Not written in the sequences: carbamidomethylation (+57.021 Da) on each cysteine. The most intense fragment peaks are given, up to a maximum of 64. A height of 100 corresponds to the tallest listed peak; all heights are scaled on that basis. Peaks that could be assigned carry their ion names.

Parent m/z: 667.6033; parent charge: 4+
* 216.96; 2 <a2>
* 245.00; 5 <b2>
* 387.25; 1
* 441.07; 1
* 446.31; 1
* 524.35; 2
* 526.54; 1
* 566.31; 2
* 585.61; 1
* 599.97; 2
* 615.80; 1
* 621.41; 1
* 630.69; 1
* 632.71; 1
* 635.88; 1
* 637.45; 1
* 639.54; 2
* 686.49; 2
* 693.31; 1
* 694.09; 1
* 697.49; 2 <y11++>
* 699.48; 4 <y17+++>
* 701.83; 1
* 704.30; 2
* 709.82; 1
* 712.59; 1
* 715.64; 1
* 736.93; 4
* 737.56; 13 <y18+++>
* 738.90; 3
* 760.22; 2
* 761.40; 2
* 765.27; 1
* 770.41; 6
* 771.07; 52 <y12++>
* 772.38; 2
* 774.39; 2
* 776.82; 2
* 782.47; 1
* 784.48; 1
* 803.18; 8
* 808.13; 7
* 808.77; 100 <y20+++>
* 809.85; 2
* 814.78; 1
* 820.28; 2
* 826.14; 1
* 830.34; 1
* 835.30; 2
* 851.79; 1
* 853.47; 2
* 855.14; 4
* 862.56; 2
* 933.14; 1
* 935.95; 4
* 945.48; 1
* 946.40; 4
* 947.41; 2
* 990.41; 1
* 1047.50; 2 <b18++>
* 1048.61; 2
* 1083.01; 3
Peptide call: DELTLEGIKQFYVAVEKEEWKL
Match confidence: 99%
Other possibilities: nothing close
Mods: none; Taxon: Schizosaccharomyces pombe; Measured neutral mass: 2666.384 Da; Residues the ladder does not order: D1-E2, L3-T4, E6-Q10, Y12-E18, E19-L22

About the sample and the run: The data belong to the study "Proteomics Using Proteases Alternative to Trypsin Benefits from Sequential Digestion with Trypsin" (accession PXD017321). In terms of species, the sample is from Schizosaccharomyces pombe OY26. Sample details: strain: oy26; material: whole cell lysate; extract: in-gel digest with AspN. The protease here was Asp-N. Measured on LTQ Orbitrap Elite (CID). Fragment tolerance: 0.5 m/z.